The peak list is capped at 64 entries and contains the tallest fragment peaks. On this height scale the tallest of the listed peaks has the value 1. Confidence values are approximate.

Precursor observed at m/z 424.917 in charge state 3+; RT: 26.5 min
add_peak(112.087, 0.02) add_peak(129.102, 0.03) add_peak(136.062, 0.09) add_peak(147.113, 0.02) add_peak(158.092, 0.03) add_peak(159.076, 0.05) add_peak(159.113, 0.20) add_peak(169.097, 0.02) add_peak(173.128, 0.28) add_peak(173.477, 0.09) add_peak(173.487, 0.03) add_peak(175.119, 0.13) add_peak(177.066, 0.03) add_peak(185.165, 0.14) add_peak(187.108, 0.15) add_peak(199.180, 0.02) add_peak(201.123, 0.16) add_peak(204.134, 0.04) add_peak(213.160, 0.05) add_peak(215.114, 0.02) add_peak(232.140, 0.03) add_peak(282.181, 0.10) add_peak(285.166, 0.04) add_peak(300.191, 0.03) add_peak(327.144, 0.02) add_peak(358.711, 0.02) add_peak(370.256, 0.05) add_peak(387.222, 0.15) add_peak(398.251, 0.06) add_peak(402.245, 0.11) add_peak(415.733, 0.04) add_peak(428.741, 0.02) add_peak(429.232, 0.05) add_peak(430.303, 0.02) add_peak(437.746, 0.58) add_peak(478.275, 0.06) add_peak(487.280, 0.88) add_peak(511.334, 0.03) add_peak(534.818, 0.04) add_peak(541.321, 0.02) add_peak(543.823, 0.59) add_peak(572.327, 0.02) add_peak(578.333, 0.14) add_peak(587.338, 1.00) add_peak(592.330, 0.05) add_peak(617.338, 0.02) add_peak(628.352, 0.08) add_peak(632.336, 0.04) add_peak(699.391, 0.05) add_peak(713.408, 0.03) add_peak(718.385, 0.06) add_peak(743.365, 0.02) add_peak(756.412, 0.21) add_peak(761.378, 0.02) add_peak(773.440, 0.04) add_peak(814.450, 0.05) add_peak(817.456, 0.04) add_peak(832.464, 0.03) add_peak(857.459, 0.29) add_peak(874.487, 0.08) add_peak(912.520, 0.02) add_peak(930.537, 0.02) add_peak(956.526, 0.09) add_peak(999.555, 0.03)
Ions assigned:
* 112.087 = immonium R-NH3
* 158.092 = y1-NH3
* 159.076 = internal TG
* 159.113 = a2
* 169.097 = b2-H2O
* 173.128 = internal SI-CO
* 175.119 = y1
* 185.165 = internal IV-CO
* 187.108 = b2
* 201.123 = internal SI
* 213.160 = internal IV
* 215.114 = y2-NH3
* 232.140 = y2
* 282.181 = b3-H2O
* 300.191 = b3
* 358.711 = y7²⁺
* 387.222 = y8²⁺
* 402.245 = y4
* 428.741 = y9-H2O²⁺
* 429.232 = y9-NH3²⁺
* 437.746 = y9²⁺
* 478.275 = y10-H2O²⁺
* 487.280 = y10²⁺
* 534.818 = y11-H2O²⁺
* 541.321 = y5-NH3
* 543.823 = y11²⁺
* 578.333 = y12-H2O²⁺
* 587.338 = y12²⁺
* 628.352 = y6-NH3
* 699.391 = y7-NH3
* 756.412 = y8-NH3
* 773.440 = y8
* 857.459 = y9-NH3
* 874.487 = y9
* 956.526 = y10-NH3
Ranked matches:
1. VSIVTGASRGIGR, 0.99
Mods: none; Elemental formula: C53H97N19O17; Share of listed intensity explained: 85%; Backbone bonds with an ion: 9 of 12; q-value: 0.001; Source protein: 3-oxoacyl-[acyl-carrier-protein] reductase (fabG, A0A9E6ZPI6); Location: 5-17; Taxon: Alicyclobacillus acidoterrestris; Neutral mass: 1271.729 Da; Residues the ladder does not order: A7-R9, G10-I11

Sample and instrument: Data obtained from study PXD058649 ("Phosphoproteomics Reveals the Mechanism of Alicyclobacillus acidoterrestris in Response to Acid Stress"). The sample comes from Alicyclobacillus acidoterrestris. Recorded for this sample: material: cells; medium: AAM medium. Proteolytic enzyme: trypsin. The spectra come from Q Exactive HF, and fragmentation was by HCD.